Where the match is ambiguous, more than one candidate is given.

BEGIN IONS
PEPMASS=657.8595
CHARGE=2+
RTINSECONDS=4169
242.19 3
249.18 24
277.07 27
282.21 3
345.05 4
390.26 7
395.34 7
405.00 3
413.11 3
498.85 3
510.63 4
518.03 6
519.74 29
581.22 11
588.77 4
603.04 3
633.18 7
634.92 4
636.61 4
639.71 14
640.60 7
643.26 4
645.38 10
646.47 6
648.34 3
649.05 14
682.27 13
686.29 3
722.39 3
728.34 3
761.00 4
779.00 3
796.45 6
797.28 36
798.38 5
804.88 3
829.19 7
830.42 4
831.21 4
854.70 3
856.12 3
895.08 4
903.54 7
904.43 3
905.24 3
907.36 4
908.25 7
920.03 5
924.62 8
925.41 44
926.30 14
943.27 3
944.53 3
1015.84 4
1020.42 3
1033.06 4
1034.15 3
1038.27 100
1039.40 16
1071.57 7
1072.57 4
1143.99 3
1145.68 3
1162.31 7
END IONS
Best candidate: YLLQDTWLEK[+6.0201] - 99%
Modified residues: a heavy SILAC label on K10
Formula: C56[13C]6H93N13O18
Theoretical neutral mass: 1313.6963 Da
Error: +6.2 ppm
From protein: ERO1-like protein alpha (Ero1a, Q8R180)
Species: Mus musculus
Measured neutral mass: 1313.704 Da
Order not shown by the fragments: Y1-L2, W7-L8, E9-K10
Ion assignments:
- y2, 282.21
- y4, 581.22
- y5, 682.27
- y6, 797.28
- y7, 925.41
- y8, 1038.27
- y8 2+, 519.74
- b2, 277.07
- b5, 633.18
- y7-H2O, 907.36
- y8-H2O, 1020.42
- a2, 249.18
- parent-H2O 2+, 649.05
- y6 isotope, 798.38
- y7 isotope, 926.30
- y8 isotope, 1039.40

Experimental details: Sample origin: Mus musculus. Digested with trypsin. Acquisition was done on LTQ Orbitrap. The fragment scans are low resolution (about ±0.5 m/z).